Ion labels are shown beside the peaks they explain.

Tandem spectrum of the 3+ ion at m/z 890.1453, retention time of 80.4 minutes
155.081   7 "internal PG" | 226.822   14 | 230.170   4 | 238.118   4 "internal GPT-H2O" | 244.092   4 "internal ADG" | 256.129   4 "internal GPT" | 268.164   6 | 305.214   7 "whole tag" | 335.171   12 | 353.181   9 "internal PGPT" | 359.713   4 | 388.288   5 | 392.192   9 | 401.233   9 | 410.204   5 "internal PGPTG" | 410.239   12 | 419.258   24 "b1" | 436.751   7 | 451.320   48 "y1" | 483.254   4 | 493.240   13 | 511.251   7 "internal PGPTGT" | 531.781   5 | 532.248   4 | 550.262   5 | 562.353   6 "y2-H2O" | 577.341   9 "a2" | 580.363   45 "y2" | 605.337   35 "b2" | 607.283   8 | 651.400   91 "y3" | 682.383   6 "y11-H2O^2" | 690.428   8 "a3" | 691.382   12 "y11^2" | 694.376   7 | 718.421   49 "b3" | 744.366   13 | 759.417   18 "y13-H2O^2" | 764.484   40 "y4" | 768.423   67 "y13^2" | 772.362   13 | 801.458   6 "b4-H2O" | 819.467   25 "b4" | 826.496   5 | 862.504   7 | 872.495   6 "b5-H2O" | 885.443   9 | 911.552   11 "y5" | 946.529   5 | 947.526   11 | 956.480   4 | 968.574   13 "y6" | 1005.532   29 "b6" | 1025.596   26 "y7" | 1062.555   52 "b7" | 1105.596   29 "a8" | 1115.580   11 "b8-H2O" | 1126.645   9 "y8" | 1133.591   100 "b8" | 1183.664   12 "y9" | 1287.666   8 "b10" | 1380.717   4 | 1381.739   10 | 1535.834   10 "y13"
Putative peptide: (tmtpro)-NWLTADGAPGPTGTGGFIAEK(tmtpro)
P(correct): 99%
Close rivals: none
PTMs: a TMTpro tag on the N-terminus and a TMTpro tag on K21 | Molecular formula: C108[13C]14H188N26[15N]4O36 | Error: -0.5 ppm | Measured neutral mass: 2667.414 Da | Residues whose order the peaks leave open: A5-D6, P9-G10, P11-T12

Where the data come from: Proteins were digested with trypsin. Source instrument: Orbitrap Fusion Lumos.